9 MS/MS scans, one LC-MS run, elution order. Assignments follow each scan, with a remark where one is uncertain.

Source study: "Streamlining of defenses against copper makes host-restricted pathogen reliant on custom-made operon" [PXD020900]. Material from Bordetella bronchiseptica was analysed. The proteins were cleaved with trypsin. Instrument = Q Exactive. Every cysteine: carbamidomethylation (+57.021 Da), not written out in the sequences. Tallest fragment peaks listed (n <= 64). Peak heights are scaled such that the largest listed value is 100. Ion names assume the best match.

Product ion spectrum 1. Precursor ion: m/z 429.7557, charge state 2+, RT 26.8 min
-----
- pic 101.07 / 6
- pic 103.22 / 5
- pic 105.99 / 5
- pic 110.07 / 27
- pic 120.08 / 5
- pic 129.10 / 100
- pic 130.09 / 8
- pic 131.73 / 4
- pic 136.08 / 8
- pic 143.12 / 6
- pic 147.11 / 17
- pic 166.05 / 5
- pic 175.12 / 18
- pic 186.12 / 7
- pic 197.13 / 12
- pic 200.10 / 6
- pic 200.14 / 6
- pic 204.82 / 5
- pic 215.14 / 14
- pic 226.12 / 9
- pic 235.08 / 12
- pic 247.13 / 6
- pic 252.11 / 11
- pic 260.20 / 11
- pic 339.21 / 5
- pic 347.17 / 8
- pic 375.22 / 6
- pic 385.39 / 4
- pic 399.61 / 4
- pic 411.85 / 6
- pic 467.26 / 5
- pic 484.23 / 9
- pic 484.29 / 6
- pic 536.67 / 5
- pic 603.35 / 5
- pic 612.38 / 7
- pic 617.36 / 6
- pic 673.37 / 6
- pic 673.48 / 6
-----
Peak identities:
imm. Q: 101.07
y2: 247.13
y3: 375.22
b4-NH3: 467.26
b4: 484.29
b5: 612.38
Putative peptide: KQNIKLD, medium, 75%

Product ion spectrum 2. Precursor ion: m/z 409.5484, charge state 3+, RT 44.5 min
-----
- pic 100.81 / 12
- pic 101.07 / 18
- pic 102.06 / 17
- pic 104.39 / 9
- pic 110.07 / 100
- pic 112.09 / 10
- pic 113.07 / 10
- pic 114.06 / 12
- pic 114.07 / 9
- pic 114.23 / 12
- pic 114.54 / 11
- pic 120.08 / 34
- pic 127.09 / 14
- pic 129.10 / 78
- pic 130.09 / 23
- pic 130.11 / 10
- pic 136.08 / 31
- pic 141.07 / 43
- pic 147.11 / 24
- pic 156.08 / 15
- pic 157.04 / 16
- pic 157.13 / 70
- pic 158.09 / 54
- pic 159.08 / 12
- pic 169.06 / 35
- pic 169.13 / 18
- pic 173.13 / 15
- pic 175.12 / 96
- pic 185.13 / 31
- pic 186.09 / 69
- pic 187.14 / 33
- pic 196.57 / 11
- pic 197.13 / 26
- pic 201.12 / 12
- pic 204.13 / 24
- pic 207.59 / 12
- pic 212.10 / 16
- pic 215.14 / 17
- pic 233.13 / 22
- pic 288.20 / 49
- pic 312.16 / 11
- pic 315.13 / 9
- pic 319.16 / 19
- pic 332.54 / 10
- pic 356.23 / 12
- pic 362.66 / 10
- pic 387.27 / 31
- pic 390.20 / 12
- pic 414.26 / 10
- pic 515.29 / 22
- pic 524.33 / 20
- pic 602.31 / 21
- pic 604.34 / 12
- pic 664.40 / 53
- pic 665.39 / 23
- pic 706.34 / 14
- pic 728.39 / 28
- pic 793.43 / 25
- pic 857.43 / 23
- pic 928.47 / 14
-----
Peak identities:
imm. E: 102.06
imm. H: 110.07
imm. R-NH3: 112.09
a2: 157.13
y1-NH3: 158.09
y1: 175.12
b2: 185.13
y2: 288.20
internal NAE: 315.13
y3: 387.27
y4: 524.33
y6: 728.39
y7: 857.43
y8: 928.47
Putative peptide: IANAEGM[Oxidation]HVIR, high, 99%

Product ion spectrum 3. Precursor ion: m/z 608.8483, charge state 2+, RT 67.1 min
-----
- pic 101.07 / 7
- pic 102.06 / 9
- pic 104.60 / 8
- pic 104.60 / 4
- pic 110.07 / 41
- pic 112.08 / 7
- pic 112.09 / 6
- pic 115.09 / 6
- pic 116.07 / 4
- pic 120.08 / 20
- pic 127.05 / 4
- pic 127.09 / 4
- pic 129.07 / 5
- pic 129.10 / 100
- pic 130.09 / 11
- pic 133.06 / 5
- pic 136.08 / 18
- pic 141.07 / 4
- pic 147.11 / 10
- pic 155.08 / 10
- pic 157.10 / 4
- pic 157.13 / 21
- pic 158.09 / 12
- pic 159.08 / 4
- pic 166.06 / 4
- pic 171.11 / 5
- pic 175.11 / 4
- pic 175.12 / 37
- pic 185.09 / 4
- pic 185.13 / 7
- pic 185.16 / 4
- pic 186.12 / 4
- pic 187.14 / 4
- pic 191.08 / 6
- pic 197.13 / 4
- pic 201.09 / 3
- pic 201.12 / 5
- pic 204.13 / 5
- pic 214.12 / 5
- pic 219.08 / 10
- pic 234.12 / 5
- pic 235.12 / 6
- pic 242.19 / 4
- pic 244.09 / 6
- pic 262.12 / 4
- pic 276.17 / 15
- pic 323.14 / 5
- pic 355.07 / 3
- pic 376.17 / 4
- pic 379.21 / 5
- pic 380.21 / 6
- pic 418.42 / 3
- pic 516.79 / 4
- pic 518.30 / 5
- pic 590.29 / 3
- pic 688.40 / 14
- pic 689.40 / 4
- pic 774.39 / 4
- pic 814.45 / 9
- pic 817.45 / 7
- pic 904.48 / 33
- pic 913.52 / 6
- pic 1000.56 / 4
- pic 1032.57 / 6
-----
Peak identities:
imm. E: 102.06
imm. R-NH3: 112.09
a2: 157.13
y1-NH3: 158.09
y1: 175.12
b2: 185.13
y2: 276.17
y9++: 516.79
y4: 518.30
y6: 688.40
y7: 817.45
y8: 904.48
y9: 1032.57
Putative peptide: ALKSEGLIETR, high, 99%

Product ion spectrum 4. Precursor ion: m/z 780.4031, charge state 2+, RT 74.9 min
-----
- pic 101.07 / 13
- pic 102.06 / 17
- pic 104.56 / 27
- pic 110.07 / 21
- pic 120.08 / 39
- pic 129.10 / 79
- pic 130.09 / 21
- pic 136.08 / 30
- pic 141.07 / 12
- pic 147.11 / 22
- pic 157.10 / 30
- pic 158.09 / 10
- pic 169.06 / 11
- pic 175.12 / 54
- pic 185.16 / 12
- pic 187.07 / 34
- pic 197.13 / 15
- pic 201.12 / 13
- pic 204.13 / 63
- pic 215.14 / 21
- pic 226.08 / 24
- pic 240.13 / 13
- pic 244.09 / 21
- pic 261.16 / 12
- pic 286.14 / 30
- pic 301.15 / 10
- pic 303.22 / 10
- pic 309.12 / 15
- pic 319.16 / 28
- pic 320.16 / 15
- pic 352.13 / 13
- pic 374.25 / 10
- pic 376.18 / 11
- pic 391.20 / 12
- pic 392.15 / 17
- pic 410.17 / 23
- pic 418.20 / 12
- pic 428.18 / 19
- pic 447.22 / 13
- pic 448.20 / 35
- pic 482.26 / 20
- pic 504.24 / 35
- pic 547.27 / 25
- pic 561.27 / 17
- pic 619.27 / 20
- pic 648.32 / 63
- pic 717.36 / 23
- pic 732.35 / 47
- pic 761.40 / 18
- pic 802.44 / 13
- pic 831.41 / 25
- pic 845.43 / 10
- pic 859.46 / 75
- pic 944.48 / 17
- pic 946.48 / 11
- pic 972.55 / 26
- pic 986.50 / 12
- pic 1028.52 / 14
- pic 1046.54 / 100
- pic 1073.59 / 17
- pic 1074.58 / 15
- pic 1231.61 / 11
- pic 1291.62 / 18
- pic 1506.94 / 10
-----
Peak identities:
imm. E: 102.06
a2: 129.10
b2: 157.10
y1-NH3: 158.09
y1: 175.12
y2: 303.22
y3: 374.25
y7: 802.44
y8: 859.46
y9: 972.55
y10: 1073.59
Putative peptide: VGAGSDTLGEEAVAKR, high, 99%

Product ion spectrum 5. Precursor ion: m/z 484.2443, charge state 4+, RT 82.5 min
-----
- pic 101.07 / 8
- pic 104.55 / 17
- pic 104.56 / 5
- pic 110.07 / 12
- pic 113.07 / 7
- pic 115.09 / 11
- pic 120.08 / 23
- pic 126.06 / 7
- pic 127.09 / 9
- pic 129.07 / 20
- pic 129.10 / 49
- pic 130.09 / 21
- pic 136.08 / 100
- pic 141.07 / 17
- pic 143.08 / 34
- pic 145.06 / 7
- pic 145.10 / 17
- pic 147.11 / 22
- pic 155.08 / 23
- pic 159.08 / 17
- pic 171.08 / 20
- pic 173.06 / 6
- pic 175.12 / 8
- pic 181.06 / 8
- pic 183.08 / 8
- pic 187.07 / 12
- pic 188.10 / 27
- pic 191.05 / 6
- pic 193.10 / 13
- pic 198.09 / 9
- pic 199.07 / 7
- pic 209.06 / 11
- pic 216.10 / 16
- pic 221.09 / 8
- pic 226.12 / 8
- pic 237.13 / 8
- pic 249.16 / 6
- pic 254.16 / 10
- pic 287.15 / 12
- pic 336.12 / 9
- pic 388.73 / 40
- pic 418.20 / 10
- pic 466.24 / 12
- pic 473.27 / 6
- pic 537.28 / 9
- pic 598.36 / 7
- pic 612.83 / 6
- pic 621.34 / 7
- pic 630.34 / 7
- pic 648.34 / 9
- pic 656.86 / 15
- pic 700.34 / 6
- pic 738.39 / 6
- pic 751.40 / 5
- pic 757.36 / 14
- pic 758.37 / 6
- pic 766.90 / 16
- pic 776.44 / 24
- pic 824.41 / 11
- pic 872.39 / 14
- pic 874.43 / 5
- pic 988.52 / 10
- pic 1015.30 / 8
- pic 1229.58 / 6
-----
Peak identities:
imm. Q: 101.07
imm. F: 120.08
y1-H2O: 129.10
y1-NH3: 130.09
imm. Y: 136.08
internal DG-CO: 145.06
y1: 147.11
internal AD-CO: 159.08
internal DG: 173.06
internal AD: 187.07
a2: 188.10
internal GY-CO: 193.10
b2-H2O: 198.09
b2-NH3: 199.07
b2: 216.10
internal GY: 221.09
internal PQ: 226.12
internal PR: 254.16
internal DGY: 336.12
y6++: 388.73
internal PRPD: 466.24
y4: 473.27
y10-NH3++: 612.83
y10++: 621.34
y11-NH3++: 648.34
y11++: 656.86
y12++: 738.39
y13++: 766.90
y6: 776.44
y14++: 824.41
y8: 988.52
Putative peptide: NTADGYAPRPDFRPQTK, high, 99%

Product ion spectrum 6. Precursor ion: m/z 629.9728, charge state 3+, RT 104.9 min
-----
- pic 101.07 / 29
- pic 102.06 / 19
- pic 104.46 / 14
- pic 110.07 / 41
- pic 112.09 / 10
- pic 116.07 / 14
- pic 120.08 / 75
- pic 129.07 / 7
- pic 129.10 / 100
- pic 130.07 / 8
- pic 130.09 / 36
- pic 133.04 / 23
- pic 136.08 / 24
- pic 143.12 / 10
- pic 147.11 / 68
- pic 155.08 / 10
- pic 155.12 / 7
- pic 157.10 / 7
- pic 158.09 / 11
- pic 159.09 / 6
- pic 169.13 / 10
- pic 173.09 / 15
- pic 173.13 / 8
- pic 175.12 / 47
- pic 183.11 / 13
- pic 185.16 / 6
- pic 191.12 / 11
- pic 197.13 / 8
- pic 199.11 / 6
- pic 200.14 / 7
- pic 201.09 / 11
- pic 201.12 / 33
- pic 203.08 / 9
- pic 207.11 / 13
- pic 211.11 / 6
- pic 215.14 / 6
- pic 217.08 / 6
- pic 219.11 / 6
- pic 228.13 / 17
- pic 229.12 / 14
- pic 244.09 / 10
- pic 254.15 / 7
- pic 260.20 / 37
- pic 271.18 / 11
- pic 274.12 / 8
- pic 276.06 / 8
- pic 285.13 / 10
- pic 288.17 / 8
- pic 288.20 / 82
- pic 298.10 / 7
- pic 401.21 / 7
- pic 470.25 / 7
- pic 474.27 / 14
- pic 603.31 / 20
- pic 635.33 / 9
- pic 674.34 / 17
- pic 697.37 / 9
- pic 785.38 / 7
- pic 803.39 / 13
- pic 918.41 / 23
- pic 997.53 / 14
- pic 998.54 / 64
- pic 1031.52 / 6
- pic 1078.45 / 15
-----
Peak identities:
imm. Q: 101.07
imm. E: 102.06
imm. H: 110.07
imm. R-NH3: 112.09
imm. F: 120.08
imm. C(cam): 133.04
y1-NH3: 158.09
y1: 175.12
y2-NH3: 271.18
y2: 288.20
b4: 470.25
y4: 474.27
y5: 603.31
y6: 674.34
b6: 697.37
y7-H2O: 785.38
y7: 803.39
y8: 918.41
y9: 1078.45
Putative peptide: GKHFVQICDEAEADLR, high, 98%

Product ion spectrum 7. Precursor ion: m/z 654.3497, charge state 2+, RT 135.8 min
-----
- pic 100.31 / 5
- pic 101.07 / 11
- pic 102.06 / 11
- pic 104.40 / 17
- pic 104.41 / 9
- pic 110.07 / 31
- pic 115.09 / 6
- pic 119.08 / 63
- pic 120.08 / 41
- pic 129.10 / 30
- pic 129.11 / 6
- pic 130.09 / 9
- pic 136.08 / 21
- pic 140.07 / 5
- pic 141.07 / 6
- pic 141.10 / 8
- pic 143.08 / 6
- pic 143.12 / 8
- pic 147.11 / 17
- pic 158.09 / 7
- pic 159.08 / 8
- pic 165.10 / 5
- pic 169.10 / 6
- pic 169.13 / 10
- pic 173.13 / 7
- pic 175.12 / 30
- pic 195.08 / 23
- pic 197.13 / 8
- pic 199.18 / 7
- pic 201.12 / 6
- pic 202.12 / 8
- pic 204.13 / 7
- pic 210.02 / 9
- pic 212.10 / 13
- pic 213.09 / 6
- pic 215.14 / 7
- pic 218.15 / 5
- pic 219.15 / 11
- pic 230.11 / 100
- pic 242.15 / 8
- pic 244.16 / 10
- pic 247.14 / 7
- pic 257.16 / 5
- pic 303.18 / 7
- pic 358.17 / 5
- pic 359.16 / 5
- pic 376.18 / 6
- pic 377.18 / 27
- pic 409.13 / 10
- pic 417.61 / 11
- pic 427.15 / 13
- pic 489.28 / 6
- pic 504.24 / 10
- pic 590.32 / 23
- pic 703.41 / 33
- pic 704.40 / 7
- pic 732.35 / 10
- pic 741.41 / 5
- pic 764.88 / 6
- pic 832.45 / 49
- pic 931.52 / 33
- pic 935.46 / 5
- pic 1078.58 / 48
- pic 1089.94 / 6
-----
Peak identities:
imm. Q: 101.07
imm. E: 102.06
imm. F: 120.08
internal SA-H2O: 141.07
y1-NH3: 158.09
internal SA: 159.08
y1: 175.12
internal IT-H2O: 197.13
a2: 202.12
b2-H2O: 212.10
b2-NH3: 213.09
internal IT: 215.14
internal FV-CO: 219.15
b2: 230.11
internal FV: 247.14
y2-NH3: 257.16
b3: 377.18
y5: 489.28
y6: 590.32
y7: 703.41
y8: 832.45
y9: 931.52
y10: 1078.58
Putative peptide: TQFVEITSAGVR, high, 99%

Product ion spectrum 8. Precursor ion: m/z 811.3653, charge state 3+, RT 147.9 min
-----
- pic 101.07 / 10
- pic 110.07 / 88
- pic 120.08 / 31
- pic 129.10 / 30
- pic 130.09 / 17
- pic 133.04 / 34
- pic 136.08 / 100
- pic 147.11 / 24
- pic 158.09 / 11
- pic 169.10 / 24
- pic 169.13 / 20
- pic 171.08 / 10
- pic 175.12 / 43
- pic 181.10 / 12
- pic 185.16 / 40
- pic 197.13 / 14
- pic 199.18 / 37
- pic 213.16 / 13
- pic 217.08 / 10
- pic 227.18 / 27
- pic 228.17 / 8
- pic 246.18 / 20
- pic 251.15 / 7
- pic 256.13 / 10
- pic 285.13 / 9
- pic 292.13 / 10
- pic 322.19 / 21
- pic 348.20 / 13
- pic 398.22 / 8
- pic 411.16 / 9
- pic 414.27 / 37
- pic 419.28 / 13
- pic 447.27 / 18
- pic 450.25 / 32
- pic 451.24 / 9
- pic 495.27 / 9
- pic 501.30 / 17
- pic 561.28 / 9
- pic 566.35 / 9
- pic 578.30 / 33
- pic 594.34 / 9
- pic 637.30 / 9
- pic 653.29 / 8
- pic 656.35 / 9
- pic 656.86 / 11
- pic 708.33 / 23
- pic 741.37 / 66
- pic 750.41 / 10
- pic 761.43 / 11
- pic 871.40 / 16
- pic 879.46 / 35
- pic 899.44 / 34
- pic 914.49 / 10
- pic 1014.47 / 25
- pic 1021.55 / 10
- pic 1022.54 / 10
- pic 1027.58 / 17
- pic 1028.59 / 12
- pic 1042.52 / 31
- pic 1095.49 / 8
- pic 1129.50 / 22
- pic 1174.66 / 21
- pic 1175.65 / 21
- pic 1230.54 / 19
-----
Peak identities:
imm. Q: 101.07
imm. H: 110.07
imm. F: 120.08
imm. C(cam): 133.04
imm. Y: 136.08
y1-NH3: 158.09
y1: 175.12
a2: 199.18
internal TD: 217.08
b2: 227.18
internal YQ: 292.13
y2: 322.19
internal THGD: 411.16
y3: 450.25
y4-NH3: 561.28
y4: 578.30
y5: 741.37
b7: 750.41
b8: 879.46
y7: 899.44
y8: 1014.47
b9: 1042.52
y9: 1129.50
y10: 1230.54
Putative peptide: ILLTHGDEYCTDDSAYQQFR, high, 99%
Likely interfering peptide: VPLHFINAEVSPAVK, charge 2, m/z 810.96; its peaks: y1 147.11, b2 197.13, y2 246.18, y4 414.27, b4 447.27, y5 501.30, b5 594.34, y9 914.49, b9 1021.55, y10 1027.58

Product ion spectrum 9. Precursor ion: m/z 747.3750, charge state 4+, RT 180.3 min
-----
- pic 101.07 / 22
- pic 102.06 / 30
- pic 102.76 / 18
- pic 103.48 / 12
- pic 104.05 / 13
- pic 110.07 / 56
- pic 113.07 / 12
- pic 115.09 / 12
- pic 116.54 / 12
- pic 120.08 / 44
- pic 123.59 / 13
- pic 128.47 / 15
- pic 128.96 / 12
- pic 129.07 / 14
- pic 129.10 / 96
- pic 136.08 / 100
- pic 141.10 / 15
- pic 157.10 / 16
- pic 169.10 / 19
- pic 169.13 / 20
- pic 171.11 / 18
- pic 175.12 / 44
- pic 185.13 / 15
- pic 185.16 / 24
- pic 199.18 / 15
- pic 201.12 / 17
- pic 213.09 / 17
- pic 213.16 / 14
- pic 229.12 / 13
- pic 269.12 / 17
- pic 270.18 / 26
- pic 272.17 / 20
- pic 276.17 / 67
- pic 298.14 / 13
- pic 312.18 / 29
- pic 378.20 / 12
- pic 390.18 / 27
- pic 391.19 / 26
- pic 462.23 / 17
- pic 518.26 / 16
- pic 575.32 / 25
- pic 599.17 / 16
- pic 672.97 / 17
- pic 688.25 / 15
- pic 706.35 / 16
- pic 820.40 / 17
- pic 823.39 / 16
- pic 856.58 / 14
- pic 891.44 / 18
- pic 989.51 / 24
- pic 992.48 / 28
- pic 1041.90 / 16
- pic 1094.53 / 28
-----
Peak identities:
imm. Q: 101.07
imm. E: 102.06
imm. M: 104.05
b2: 171.11
y1: 175.12
y2: 276.17
y3: 391.19
y4: 462.23
y5: 575.32
y6: 706.35
y7: 820.40
y8: 891.44
y9: 992.48
Putative peptide: LGTQALGAETAKPALNDDVETANMLADTR, fairly high, 90%